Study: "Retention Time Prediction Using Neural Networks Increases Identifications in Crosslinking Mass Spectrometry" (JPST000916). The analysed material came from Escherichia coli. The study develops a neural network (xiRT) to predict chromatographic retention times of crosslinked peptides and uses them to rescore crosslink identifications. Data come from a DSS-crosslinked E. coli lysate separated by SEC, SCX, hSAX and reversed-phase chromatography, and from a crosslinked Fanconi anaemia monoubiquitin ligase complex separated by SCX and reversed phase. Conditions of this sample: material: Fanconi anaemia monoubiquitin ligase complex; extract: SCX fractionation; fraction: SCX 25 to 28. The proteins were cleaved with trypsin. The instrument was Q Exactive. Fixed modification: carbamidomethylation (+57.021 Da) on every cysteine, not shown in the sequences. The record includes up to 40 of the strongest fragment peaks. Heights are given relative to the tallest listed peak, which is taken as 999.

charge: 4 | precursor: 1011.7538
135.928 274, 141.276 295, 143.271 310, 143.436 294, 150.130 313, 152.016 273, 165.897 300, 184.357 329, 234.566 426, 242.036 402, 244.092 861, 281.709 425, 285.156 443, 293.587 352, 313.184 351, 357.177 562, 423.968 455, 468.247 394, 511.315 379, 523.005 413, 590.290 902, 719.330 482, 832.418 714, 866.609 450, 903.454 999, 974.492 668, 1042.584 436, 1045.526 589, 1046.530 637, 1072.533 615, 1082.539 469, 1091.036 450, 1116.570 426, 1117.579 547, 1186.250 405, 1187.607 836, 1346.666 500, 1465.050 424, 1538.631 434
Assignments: int. AAAA (285.156); int. IDQ (357.177); y5+ (590.290); y6+ (719.330); y7+ (832.418); y8+ (903.454); y9+ (974.492); y10+ (1045.526); y10+ iso1 (1046.530); y11+ (1116.570); y11+ iso1 (1117.579); y12+ (1187.607)
ID: GIDQVALAVSEM(+15.99)DRVTQQNASLVQESAAAAAALEEQASR, probability 0.60; alternatively something else, probability 0.40
Neutral mass: 4042.986 Da